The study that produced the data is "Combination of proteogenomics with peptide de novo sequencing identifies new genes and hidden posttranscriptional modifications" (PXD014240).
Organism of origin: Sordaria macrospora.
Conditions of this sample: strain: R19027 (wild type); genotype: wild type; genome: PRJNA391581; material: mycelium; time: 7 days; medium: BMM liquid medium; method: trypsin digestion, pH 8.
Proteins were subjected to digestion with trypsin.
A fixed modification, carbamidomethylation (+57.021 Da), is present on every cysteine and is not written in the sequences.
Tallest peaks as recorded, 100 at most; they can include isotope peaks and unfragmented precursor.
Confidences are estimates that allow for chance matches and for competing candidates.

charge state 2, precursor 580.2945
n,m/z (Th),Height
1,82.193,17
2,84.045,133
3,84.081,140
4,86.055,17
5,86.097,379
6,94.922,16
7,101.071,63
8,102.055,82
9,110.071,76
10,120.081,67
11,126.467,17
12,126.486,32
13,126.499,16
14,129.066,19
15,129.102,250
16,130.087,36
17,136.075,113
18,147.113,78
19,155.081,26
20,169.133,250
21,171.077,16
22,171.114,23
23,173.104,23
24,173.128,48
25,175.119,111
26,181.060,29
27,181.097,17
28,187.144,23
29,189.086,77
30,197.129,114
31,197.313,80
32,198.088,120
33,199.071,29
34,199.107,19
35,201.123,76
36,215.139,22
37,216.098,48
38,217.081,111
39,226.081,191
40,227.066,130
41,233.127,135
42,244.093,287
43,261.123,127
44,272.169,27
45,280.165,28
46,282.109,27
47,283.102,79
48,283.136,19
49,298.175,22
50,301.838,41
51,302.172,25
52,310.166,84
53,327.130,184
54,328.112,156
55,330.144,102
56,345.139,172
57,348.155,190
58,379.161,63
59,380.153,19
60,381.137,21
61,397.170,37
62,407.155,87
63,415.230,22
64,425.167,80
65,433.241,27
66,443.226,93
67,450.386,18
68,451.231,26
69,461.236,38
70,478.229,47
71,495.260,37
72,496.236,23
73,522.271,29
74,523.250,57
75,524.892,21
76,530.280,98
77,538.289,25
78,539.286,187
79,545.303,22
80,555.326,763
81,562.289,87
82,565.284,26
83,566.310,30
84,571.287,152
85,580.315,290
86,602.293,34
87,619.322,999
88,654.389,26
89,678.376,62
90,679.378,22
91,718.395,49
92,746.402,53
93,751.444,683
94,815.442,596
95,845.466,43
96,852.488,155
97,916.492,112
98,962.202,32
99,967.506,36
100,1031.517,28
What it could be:
- QDTPVPTVM[+15.9949]R (confidence 99%)
Molecular formula: C48H82N14O17S
Matched intensity: 53%
Bond coverage: 7 of 9
Organism: Sordaria macrospora
Neutral mass: 1158.574 Da
Peak labels: 84.045 immonium Q-NH3, 101.071 a1, 175.119 y1, 216.098 a2, 226.081 b2-H2O, 227.066 b2-NH3, 244.093 b2, 280.165 int TPV-H2O, 298.175 int TPV, 310.166 y5 2+, 327.130 b3-H2O, 328.112 b3-NH3, 345.139 b3, 425.167 b4-NH3, 522.271 y4, 523.250 b5-H2O, 555.326 y5-CH4SO, 571.287 precursor-H2O 2+, 602.293 y5-NH3, 619.322 y5, 654.389 y6-CH4SO, 718.395 y6, 751.444 y7-CH4SO, 815.442 y7, 852.488 y8-CH4SO, 916.492 y8, 1031.517 y9